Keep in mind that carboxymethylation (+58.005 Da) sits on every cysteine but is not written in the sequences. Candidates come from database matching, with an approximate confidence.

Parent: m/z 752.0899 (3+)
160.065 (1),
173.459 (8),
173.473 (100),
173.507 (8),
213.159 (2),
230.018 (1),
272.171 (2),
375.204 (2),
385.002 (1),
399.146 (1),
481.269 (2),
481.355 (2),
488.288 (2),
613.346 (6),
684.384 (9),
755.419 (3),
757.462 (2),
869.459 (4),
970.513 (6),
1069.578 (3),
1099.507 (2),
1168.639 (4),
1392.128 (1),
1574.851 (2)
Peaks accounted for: [(272.171, "y2+ +PR"), (613.346, "y6+"), (684.384, "y7+ +A"), (755.419, "y8+ +A"), (869.459, "y9+ +N"), (970.513, "y10+ +T"), (1069.578, "y11+ +V"), (1168.639, "y12+ +V"), (375.204, "b3+ +VFQ"), (488.288, "b4+ +L"), (757.462, "b7+ +LGV")]
Top hit: VFQLLGVDTLVVTNAAGGLNPR (confidence 99%)
PTMs: none
Molecular formula: C101H168N28O30
Monoisotopic mass: 2253.2481 Da
Precursor error: -0.1 ppm
Bonds covered: 11 of 21
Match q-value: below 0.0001
Source protein: Purine nucleoside phosphorylase (PNP, A0A8D2CDT2)
Residues: 117-138
Precursor neutral mass: 2253.248 Da
Order taken from the database: V1-Q3, L5-V7, D8-L10, G17-N20, P21-R22

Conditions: Organism: Sus scrofa. Sample conditions: material: vocal fold; treatment: native (not decellularized). Cleavage enzyme: trypsin. The mass spectrometer was Orbitrap Fusion.